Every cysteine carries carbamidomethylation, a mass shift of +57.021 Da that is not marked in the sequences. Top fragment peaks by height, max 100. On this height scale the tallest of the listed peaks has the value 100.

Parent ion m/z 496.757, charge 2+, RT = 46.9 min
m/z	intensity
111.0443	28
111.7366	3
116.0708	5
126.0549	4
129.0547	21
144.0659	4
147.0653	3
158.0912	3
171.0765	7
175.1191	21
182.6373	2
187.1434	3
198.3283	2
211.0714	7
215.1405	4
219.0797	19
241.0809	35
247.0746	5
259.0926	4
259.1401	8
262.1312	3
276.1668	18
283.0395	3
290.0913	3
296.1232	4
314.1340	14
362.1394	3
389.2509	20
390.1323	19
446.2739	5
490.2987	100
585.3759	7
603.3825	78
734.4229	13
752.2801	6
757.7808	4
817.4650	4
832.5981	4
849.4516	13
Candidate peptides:
* (ac)-TDMLTLTR [secure]
PTMs: acetylation on the N-terminus
Monoisotopic mass: 991.5008 Da
Share of listed intensity explained: 75%
Bonds covered: 7 of 7
Protein: Fructose-1,6-bisphosphatase isozyme 2 (FBP2, O00757)
What each peak is: a1 (116.0708); b1 (144.0659); y1-NH3 (158.0912); y1 (175.1191); internal-LT-CO (187.1434); internal-LT (215.1405); internal-DM-CO (219.0797); b2-H2O (241.0809); internal-DM (247.0746); b2 (259.0926); y2-NH3 (259.1401); y2 (276.1668); a3 (362.1394); y3 (389.2509); b3 (390.1323); y4 (490.2987); y5-H2O (585.3759); y5 (603.3825); y6 (734.4229); y7 (849.4516)

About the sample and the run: Biological source: Homo sapiens. Fragmentation method: HCD.